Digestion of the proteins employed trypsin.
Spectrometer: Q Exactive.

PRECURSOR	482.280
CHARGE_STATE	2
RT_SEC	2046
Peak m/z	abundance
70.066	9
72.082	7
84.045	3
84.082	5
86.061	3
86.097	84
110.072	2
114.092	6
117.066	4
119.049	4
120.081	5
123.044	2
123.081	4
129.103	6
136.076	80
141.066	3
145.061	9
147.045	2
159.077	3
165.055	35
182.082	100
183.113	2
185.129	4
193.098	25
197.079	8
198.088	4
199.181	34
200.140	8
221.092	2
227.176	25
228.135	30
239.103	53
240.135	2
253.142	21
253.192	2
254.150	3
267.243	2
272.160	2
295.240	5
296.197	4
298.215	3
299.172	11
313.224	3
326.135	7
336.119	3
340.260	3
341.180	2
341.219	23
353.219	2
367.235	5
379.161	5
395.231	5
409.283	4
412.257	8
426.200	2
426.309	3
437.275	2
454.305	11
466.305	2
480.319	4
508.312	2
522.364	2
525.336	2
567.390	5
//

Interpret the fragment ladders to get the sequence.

With m/z 482.280 and charge 2+, the precursor has a neutral mass of 962.545 Da.

y series, read from the C-terminus, beginning at water plus a proton (19.018):
y1 182.082: +163.064 = Y
y2 239.103: +57.021 = G
y3 326.135: +87.032 = S
Gap between the last y ion and the whole peptide (MH+): 637.42 = an unassigned stretch

The b ions, taken from the N-terminus, build up from a proton (1.007):
b2 227.176: +226.169 = possibly L/I + L/I
b3 340.260: +113.084 = L/I
b4 454.305: +114.045 = N
b5 567.390: +113.085 = L/I

Across the two ladders, b 567.390 to the complement of y 326.135: 71.03 = A

That gives [226.169 Da]LNLASGY; these steps do not settle the rest. Leu and Ile weigh the same, so both are written L.

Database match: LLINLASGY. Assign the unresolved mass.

226.169: LL, 226.168 by calculation
Whole peptide: calculated 962.544 Da, measured 962.545.

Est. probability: 99%
Peaks accounted for: 182.082 y_1 | 239.103 y_2 | 326.135 y_3 | 227.176 b_2 | 340.260 b_3 | 454.305 b_4 | 567.390 b_5 | 221.092 y_2-H2O | 379.161 y_4-H2O | 437.275 b_4-NH3 | 199.181 a_2 | 426.309 a_4 | 117.066 internal-SG-CO | 141.066 internal-AS-H2O | 145.061 internal-SG | 159.077 internal-AS | 185.129 internal-LA | 200.140 internal-IN-CO | 228.135 internal-IN | 254.150 internal-LAS-H2O | 272.160 internal-LAS | 299.172 internal-NLA | 341.219 internal-LIN | 412.257 internal-INLA | 86.097 Imm-L/I | 136.076 Imm-Y